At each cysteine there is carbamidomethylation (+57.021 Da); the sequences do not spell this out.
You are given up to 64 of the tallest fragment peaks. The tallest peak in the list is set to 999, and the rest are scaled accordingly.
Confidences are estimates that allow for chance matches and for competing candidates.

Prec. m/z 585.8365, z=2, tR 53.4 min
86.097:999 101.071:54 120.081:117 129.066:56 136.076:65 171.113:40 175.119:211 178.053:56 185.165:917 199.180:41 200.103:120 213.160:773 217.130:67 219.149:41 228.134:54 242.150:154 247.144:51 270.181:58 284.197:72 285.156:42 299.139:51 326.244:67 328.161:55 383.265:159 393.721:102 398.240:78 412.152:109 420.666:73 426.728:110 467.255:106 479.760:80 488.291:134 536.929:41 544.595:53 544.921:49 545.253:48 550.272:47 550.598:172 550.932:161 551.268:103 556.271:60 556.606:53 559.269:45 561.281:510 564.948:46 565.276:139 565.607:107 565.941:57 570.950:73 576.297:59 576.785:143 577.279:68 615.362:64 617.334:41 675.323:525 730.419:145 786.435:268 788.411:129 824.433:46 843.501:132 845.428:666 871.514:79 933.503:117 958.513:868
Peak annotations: 86.097 = immonium L/I; 185.165 = a2; 958.513 = y9; 213.160 = b2; 845.428 = y8; 675.323 = y6; 561.281 = y5; 175.119 = y1; 383.265 = b4; 788.411 = y7; 479.760 = y9++; 398.240 = int LGIN; 284.197 = int ILG; 326.244 = b3; 228.134 = int IN; 285.156 = int GIN; 171.113 = int LG
Putative peptide: VILGINPSAMR
Confidence: 99%
Next best: none
Mods: none; Molecular formula: C51H91N15O14S; Monoisotopic mass: 1169.6591 Da; Explained intensity: 61%; Bond coverage: 6 of 10; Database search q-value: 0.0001; Protein match: Sulfate adenylyltransferase (sat, P74241); Residues: 257-267; Observed mass: 1169.658 Da

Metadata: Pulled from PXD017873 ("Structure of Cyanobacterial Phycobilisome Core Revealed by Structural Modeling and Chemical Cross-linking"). The biological source of the sample is Synechocystis sp. PCC 6803 substr. GT-S. The study aims to model the structure of the cyanobacterial phycobilisome core and its coupling to the photosystems. Isolated phycobilisome core preparations were cross-linked with an isotope-coded cross-linker, and the cross-links were identified by mass spectrometry. The cross-link restraints were combined with homology modeling. Experimental condition: treatment: BS3 chemical cross-linking. Proteins were cut into peptides with trypsin. Tandem mass spectra were obtained on Q Exactive HF.